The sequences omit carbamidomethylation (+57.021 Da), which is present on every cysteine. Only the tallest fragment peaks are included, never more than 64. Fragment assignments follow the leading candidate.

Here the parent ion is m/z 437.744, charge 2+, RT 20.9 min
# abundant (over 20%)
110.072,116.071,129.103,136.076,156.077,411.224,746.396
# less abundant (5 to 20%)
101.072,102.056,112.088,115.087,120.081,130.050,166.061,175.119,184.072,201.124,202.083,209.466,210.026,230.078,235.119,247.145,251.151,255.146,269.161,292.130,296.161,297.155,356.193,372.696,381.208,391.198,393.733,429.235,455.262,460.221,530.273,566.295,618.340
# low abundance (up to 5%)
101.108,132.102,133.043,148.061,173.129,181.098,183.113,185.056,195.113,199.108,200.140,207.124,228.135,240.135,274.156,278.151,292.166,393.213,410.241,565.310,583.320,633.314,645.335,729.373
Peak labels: 156.077 (y1), 269.161 (y2), 356.193 (y3), 455.262 (y4), 228.135 (y4 2+), 583.320 (y5), 292.166 (b2), 251.151 (y2-H2O), 565.310 (y5-H2O), 566.295 (y5-NH3), 274.156 (b2-H2O), 101.108 (a1), 173.129 (int(SI-CO)), 183.113 (int(SI-H2O)), 201.124 (int(SI)), 292.130 (int(YQ)), 391.198 (int(YQV)), 101.072 (immonium Q), 110.072 (immonium H), 136.076 (immonium Y)
Assignment: KYQVSIH
Estimated confidence: secure
Close rivals: n/a
Elemental formula: C40H63N11O11
Calculated mass: 873.4709 Da
Bond coverage: 5 of 6
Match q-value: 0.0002

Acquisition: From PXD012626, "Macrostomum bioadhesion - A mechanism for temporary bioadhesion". Taxon: Macrostomum lignano. The sample: strain: DV1; material: tail tissue; extract: deglycosylated. Digestion was done with Lys-N. Mass spectrometer Q Exactive, fragmentation HCD.